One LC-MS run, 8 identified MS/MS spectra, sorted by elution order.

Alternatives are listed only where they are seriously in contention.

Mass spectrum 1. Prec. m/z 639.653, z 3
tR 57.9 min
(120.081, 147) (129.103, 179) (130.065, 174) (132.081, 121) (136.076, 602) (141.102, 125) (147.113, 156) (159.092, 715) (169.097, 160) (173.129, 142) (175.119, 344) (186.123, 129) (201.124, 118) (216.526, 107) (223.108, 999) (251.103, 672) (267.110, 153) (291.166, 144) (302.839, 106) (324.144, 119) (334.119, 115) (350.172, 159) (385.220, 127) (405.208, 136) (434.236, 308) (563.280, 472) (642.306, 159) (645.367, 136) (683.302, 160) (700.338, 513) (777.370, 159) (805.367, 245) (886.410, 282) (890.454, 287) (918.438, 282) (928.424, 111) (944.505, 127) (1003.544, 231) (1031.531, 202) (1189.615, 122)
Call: VERPC(cam)YLIWHESTAR (almost certain, 99%)
Mods: carbamidomethylation on C5 | Elemental formula: C85H129N25O24S
Peak labels:
(120.081, 147)(n/a) (129.103, 179)(n/a) (130.065, 174)(n/a) (132.081, 121)(n/a) (136.076, 602)(imm Y) (141.102, 125)(n/a) (147.113, 156)(n/a) (159.092, 715)(imm W) (169.097, 160)(n/a) (173.129, 142)(n/a) (175.119, 344)(y1) (186.123, 129)(n/a) (201.124, 118)(a2) (216.526, 107)(n/a) (223.108, 999)(n/a) (251.103, 672)(n/a) (267.110, 153)(int. HE) (291.166, 144)(n/a) (302.839, 106)(n/a) (324.144, 119)(int. WH) (334.119, 115)(n/a) (350.172, 159)(n/a) (385.220, 127)(b3) (405.208, 136)(n/a) (434.236, 308)(y4) (563.280, 472)(y5) (642.306, 159)(b5) (645.367, 136)(n/a) (683.302, 160)(n/a) (700.338, 513)(y6) (777.370, 159)(b12-NH3++) (805.367, 245)(b6) (886.410, 282)(y7) (890.454, 287)(n/a) (918.438, 282)(n/a) (928.424, 111)(n/a) (944.505, 127)(n/a) (1003.544, 231)(a8) (1031.531, 202)(b8) (1189.615, 122)(n/a)
Apparently also in the isolation window: SYVLMDYNSGK, 2+, precursor 638.80. Ions: 147.113 y1; 251.103 b2; 291.166 y3; 350.172 b3; 405.208 y4; 683.302 y6

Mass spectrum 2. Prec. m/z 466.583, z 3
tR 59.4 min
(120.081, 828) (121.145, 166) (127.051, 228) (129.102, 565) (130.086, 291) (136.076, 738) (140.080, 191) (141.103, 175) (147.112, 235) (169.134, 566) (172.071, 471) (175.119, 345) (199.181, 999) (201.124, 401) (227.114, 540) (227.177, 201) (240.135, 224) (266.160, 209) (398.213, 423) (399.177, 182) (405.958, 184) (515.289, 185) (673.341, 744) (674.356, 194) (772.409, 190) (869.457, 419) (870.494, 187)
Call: IIGGGMPVGAFGGHK (highly likely, 90%)
Mods: none | Elemental formula: C63H100N18O16S
Peak labels:
(120.081, 828)(imm F) (121.145, 166)(n/a) (127.051, 228)(n/a) (129.102, 565)(y1-H2O) (130.086, 291)(y1-NH3) (136.076, 738)(n/a) (140.080, 191)(n/a) (141.103, 175)(n/a) (147.112, 235)(y1) (169.134, 566)(n/a) (172.071, 471)(int. GGG) (175.119, 345)(n/a) (199.181, 999)(a2) (201.124, 401)(n/a) (227.114, 540)(n/a) (227.177, 201)(b2) (240.135, 224)(n/a) (266.160, 209)(y2-H2O) (398.213, 423)(y4) (399.177, 182)(int. FGGH) (405.958, 184)(n/a) (515.289, 185)(n/a) (673.341, 744)(y7) (674.356, 194)(n/a) (772.409, 190)(y8) (869.457, 419)(y9) (870.494, 187)(n/a)

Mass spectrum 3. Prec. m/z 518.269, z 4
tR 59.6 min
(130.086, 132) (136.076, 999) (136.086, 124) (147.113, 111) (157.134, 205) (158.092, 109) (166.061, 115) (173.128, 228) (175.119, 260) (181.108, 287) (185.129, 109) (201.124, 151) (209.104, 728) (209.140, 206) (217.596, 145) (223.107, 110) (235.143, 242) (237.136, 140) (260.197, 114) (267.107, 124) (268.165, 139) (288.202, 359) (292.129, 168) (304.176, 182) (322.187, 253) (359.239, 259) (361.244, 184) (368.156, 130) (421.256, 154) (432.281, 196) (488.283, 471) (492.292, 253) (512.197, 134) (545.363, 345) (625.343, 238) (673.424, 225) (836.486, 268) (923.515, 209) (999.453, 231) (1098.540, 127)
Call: HAIVAITEHVC(cam)DVHELAR (almost certain, 99%)
Mods: carbamidomethylation on C11 | Elemental formula: C89H144N28O27S
Peak labels:
(130.086, 132)(n/a) (136.076, 999)(n/a) (136.086, 124)(n/a) (147.113, 111)(n/a) (157.134, 205)(n/a) (158.092, 109)(y1-NH3) (166.061, 115)(n/a) (173.128, 228)(n/a) (175.119, 260)(y1) (181.108, 287)(a2) (185.129, 109)(n/a) (201.124, 151)(n/a) (209.104, 728)(b2) (209.140, 206)(n/a) (217.596, 145)(n/a) (223.107, 110)(n/a) (235.143, 242)(n/a) (237.136, 140)(n/a) (260.197, 114)(n/a) (267.107, 124)(n/a) (268.165, 139)(n/a) (288.202, 359)(n/a) (292.129, 168)(n/a) (304.176, 182)(b3-H2O) (322.187, 253)(b3) (359.239, 259)(y3) (361.244, 184)(n/a) (368.156, 130)(int. TEH) (421.256, 154)(b4) (432.281, 196)(n/a) (488.283, 471)(y4) (492.292, 253)(b5) (512.197, 134)(n/a) (545.363, 345)(n/a) (625.343, 238)(y5) (673.424, 225)(n/a) (836.486, 268)(n/a) (923.515, 209)(n/a) (999.453, 231)(y8) (1098.540, 127)(y9)

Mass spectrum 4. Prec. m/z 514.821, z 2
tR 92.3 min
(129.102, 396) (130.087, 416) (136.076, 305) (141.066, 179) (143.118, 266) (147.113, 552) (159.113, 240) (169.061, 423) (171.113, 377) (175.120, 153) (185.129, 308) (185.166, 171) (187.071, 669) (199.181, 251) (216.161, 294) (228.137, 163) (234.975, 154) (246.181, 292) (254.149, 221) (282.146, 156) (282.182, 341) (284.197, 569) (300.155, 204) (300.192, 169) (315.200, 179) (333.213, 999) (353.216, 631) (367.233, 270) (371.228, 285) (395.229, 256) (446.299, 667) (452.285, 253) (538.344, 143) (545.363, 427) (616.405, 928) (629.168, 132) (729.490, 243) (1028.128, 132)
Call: EGLIAVISVK (almost certain, 99%)
Mods: none | Elemental formula: C47H85N11O14
Peak labels:
(129.102, 396)(y1-H2O) (130.087, 416)(y1-NH3) (136.076, 305)(n/a) (141.066, 179)(n/a) (143.118, 266)(int. GL-CO) (147.113, 552)(y1) (159.113, 240)(n/a) (169.061, 423)(b2-H2O) (171.113, 377)(int. GL) (175.120, 153)(n/a) (185.129, 308)(int. IA) (185.166, 171)(n/a) (187.071, 669)(b2) (199.181, 251)(n/a) (216.161, 294)(n/a) (228.137, 163)(n/a) (234.975, 154)(n/a) (246.181, 292)(y2) (254.149, 221)(n/a) (282.146, 156)(b3-H2O) (282.182, 341)(n/a) (284.197, 569)(int. GLI) (300.155, 204)(b3) (300.192, 169)(y6-NH3++) (315.200, 179)(y3-H2O) (333.213, 999)(y3) (353.216, 631)(n/a) (367.233, 270)(n/a) (371.228, 285)(int. AVIS) (395.229, 256)(b4-H2O) (446.299, 667)(y4) (452.285, 253)(n/a) (538.344, 143)(n/a) (545.363, 427)(y5) (616.405, 928)(y6) (629.168, 132)(n/a) (729.490, 243)(y7) (1028.128, 132)(n/a)

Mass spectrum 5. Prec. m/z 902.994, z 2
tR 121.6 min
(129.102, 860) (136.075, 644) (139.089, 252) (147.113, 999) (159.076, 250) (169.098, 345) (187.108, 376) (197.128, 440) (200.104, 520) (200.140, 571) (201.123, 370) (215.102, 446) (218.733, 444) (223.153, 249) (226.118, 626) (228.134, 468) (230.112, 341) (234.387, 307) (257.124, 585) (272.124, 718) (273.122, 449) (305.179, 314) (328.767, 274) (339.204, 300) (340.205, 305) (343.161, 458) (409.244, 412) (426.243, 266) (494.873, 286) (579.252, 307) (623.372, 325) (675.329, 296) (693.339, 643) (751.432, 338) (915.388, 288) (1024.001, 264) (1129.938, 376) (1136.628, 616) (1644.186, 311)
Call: VDVGAQVSGQLQTLYVK (highly likely, 90%)
Mods: none | Elemental formula: C80H133N21O26
Peak labels:
(129.102, 860)(y1-H2O) (136.075, 644)(imm Y) (139.089, 252)(n/a) (147.113, 999)(y1) (159.076, 250)(n/a) (169.098, 345)(n/a) (187.108, 376)(a2) (197.128, 440)(n/a) (200.104, 520)(n/a) (200.140, 571)(n/a) (201.123, 370)(n/a) (215.102, 446)(b2) (218.733, 444)(n/a) (223.153, 249)(n/a) (226.118, 626)(n/a) (228.134, 468)(int. VGA) (230.112, 341)(n/a) (234.387, 307)(n/a) (257.124, 585)(int. GAQ) (272.124, 718)(int. DVG) (273.122, 449)(n/a) (305.179, 314)(n/a) (328.767, 274)(n/a) (339.204, 300)(n/a) (340.205, 305)(n/a) (343.161, 458)(int. DVGA) (409.244, 412)(y3) (426.243, 266)(n/a) (494.873, 286)(n/a) (579.252, 307)(n/a) (623.372, 325)(y5) (675.329, 296)(n/a) (693.339, 643)(n/a) (751.432, 338)(y6) (915.388, 288)(n/a) (1024.001, 264)(n/a) (1129.938, 376)(n/a) (1136.628, 616)(y10) (1644.186, 311)(n/a)

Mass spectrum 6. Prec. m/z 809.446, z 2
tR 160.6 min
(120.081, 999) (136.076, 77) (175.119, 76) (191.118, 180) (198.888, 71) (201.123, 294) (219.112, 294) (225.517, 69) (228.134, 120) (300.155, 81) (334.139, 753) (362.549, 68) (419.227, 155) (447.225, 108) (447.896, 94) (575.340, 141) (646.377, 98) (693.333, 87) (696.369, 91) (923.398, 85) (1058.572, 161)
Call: FADIINANIASLLDK (highly likely, 90%)
Mods: none | Elemental formula: C73H120N18O23
Peak labels:
(120.081, 999)(imm F) (136.076, 77)(n/a) (175.119, 76)(n/a) (191.118, 180)(a2) (198.888, 71)(n/a) (201.123, 294)(int. SL) (219.112, 294)(b2) (225.517, 69)(n/a) (228.134, 120)(int. IN) (300.155, 81)(int. ADI) (334.139, 753)(b3) (362.549, 68)(n/a) (419.227, 155)(a4) (447.225, 108)(b4) (447.896, 94)(n/a) (575.340, 141)(y5) (646.377, 98)(y6) (693.333, 87)(n/a) (696.369, 91)(n/a) (923.398, 85)(n/a) (1058.572, 161)(n/a)

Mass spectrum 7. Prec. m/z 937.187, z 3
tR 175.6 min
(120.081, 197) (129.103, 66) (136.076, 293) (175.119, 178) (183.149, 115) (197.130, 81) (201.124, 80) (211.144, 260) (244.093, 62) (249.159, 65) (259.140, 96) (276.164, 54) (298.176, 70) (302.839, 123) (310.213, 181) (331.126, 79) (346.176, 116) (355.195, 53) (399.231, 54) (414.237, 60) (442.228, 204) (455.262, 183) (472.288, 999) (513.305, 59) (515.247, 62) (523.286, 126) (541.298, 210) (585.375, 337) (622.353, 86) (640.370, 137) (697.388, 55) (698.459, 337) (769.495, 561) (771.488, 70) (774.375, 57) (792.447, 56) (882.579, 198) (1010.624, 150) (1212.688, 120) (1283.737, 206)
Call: SGSPLVVGLGVGENFLASDQLALLPVTR (almost certain, 99%)
Mods: none | Elemental formula: C126H209N33O39
Peak labels:
(120.081, 197)(imm F) (129.103, 66)(n/a) (136.076, 293)(n/a) (175.119, 178)(y1) (183.149, 115)(int. PL-CO) (197.130, 81)(int. PV) (201.124, 80)(int. VT) (211.144, 260)(int. PL) (244.093, 62)(int. EN) (249.159, 65)(n/a) (259.140, 96)(y2-NH3) (276.164, 54)(y2) (298.176, 70)(int. SPL) (302.839, 123)(n/a) (310.213, 181)(int. PLV) (331.126, 79)(int. SDQ) (346.176, 116)(n/a) (355.195, 53)(int. GSPL) (399.231, 54)(n/a) (414.237, 60)(a5) (442.228, 204)(b5) (455.262, 183)(y4-NH3) (472.288, 999)(y4) (513.305, 59)(a6) (515.247, 62)(n/a) (523.286, 126)(b6-H2O) (541.298, 210)(b6) (585.375, 337)(y5) (622.353, 86)(b7-H2O) (640.370, 137)(b7) (697.388, 55)(b8) (698.459, 337)(y6) (769.495, 561)(y7) (771.488, 70)(n/a) (774.375, 57)(n/a) (792.447, 56)(n/a) (882.579, 198)(y8) (1010.624, 150)(y9) (1212.688, 120)(y11) (1283.737, 206)(y12)

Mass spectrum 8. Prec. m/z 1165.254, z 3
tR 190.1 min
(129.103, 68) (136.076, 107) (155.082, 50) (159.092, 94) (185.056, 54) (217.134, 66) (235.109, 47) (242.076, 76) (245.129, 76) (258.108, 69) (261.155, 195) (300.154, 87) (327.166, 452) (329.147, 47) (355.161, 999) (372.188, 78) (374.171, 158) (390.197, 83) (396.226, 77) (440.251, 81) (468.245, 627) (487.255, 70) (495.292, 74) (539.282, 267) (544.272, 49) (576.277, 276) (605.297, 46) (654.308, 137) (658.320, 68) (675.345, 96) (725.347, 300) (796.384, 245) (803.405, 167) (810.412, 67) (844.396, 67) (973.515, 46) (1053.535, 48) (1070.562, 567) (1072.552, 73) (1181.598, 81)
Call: SNGIIADAAYLYPFELGNWSLQPGIGAVWENK (highly likely, 85%); else another sequence or form (less likely, 15%)
Mods: none | Elemental formula: C163H237N39O47
Peak labels:
(129.103, 68)(y1-H2O) (136.076, 107)(imm Y) (155.082, 50)(int. PG) (159.092, 94)(imm W) (185.056, 54)(b2-NH3) (217.134, 66)(int. PF-CO) (235.109, 47)(int. AY) (242.076, 76)(b3-NH3) (245.129, 76)(int. PF) (258.108, 69)(int. ADA) (261.155, 195)(y2) (300.154, 87)(int. IAD) (327.166, 452)(n/a) (329.147, 47)(int. ADAA) (355.161, 999)(b4-NH3) (372.188, 78)(b4) (374.171, 158)(int. PFE) (390.197, 83)(y3) (396.226, 77)(int. LQPG) (440.251, 81)(n/a) (468.245, 627)(b5-NH3) (487.255, 70)(y9++) (495.292, 74)(int. PGIGAV) (539.282, 267)(b6-NH3) (544.272, 49)(n/a) (576.277, 276)(y4) (605.297, 46)(n/a) (654.308, 137)(b7-NH3) (658.320, 68)(y5-NH3) (675.345, 96)(y5) (725.347, 300)(b8-NH3) (796.384, 245)(b9-NH3) (803.405, 167)(y7) (810.412, 67)(n/a) (844.396, 67)(n/a) (973.515, 46)(y9) (1053.535, 48)(y10-NH3) (1070.562, 567)(y10) (1072.552, 73)(n/a) (1181.598, 81)(y11-NH3)

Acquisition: The study's record names Candida albicans and Proteus mirabilis HI4320. Experimental condition: strain: HI4320; medium: KBM cell culture medium; treatment: none (unconditioned medium); time: 5 h. Proteins were cut into peptides with trypsin. Spectra were acquired on Q Exactive HF.